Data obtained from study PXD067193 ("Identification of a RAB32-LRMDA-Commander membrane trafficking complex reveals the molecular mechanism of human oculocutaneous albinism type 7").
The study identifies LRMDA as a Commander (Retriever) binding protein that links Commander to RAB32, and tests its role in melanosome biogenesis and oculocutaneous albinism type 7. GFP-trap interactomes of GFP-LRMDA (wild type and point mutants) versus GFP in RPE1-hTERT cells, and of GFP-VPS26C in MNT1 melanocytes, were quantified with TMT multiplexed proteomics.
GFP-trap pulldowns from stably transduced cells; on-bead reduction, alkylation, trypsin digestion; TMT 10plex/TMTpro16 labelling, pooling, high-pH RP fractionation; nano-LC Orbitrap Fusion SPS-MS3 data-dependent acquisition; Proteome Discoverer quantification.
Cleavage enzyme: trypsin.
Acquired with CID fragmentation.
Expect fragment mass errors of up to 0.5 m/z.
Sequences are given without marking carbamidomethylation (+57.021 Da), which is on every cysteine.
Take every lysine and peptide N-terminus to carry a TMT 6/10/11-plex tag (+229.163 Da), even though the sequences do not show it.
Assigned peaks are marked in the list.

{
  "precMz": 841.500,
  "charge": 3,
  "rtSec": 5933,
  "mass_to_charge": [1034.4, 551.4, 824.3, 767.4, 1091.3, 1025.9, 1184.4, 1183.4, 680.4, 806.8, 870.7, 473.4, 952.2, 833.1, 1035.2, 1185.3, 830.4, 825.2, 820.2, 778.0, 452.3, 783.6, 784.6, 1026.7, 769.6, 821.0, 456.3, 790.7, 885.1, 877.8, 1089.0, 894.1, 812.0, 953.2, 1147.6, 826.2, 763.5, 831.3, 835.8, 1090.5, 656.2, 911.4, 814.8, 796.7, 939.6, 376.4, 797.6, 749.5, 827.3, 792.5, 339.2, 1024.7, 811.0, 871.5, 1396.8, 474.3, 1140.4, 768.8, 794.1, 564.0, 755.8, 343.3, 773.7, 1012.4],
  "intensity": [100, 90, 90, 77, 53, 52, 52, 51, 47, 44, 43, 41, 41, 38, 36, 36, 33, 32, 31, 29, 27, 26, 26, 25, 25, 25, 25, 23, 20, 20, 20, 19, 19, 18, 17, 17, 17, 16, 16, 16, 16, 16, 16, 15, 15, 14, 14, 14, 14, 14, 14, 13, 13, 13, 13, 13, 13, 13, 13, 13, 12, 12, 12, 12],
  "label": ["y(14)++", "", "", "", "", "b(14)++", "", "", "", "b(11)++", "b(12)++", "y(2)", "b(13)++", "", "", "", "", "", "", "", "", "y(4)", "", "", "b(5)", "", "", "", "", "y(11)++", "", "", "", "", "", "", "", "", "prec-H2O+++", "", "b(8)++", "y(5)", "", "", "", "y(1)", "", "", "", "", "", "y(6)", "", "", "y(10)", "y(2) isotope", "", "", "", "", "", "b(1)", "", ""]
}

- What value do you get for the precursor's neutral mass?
  Multiplying (m/z − 1.00728) by 3 gives a neutral mass of 2521.478 Da.

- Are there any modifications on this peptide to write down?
  No modifications to list.

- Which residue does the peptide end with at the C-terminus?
  Residue: lysine (K).

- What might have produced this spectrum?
  IIPSEKPSSTLQYFPK
How sure: 0.99

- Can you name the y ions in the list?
  y1, y2, y4, y5, y6, y10, y11 and y14.

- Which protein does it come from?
  B-cell CLL/lymphoma 9-like protein (BCL9L, Q86UU0), residues 1329 to 1344.

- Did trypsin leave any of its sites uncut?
  No, none.